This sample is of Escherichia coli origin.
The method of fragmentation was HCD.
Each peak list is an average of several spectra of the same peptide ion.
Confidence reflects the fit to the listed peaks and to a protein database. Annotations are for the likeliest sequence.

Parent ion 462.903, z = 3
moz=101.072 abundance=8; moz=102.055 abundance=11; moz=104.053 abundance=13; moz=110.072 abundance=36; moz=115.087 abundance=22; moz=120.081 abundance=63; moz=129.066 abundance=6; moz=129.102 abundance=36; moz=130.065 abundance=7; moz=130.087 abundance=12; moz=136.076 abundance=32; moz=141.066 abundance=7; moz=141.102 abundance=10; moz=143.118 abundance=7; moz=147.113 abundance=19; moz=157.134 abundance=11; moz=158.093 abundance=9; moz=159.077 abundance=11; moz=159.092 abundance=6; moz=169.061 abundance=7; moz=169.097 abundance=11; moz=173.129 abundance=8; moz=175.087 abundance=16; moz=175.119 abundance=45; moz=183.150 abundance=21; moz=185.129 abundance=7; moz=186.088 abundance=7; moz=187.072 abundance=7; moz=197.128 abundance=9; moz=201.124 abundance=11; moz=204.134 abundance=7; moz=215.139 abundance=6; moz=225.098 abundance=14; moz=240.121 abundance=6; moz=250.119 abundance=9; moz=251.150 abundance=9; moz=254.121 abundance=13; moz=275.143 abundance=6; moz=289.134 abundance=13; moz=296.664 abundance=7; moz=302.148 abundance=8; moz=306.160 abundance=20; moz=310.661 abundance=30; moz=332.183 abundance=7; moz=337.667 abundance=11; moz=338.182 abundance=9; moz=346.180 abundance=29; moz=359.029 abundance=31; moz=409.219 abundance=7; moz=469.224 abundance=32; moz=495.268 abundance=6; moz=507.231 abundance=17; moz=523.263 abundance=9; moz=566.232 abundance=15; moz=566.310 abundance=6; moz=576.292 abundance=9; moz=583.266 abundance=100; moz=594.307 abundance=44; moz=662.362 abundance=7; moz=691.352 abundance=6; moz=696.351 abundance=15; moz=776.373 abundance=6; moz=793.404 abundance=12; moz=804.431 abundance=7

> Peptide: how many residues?
Residue count: 12.

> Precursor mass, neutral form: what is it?
Neutral mass = 3 × (m/z − 1.00728) = 1385.687 Da.

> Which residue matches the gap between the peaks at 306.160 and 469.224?
The difference is 163.064, which corresponds to tyrosine (Y), residue mass 163.063.

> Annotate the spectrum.
175.119 = y1 +R; 306.160 = y2 +M; 469.224 = y3 +Y; 583.266 = y4 +N; 696.351 = y5 +I; 793.404 = y6 +P; 186.088 = b2 +GQ; 523.263 = b5 +SHL; 691.352 = b7 +AP; 346.180 = b7++; 804.431 = b8 +I; 289.134 = y2-NH3; 776.373 = y6-NH3; 169.061 = b2-NH3; 576.292 = b6-H2O; 337.667 = b7-NH3++; 158.093 = a2; 495.268 = a5; 141.102 = int. AP-CO; 157.134 = int. LA-CO; 169.097 = int. AP; 185.129 = int. LA; 225.098 = int. SH; 251.150 = int. HL; 338.182 = int. SHL; 409.219 = int. SHLA; 101.072 = immonium Q; 104.053 = immonium M; 110.072 = immonium H; 136.076 = immonium Y

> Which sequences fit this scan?
GQSHLAPINYMR
Assignment confidence: 99%

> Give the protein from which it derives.
DNA mismatch repair protein MutS (mutS, P23909), residues 480 to 491.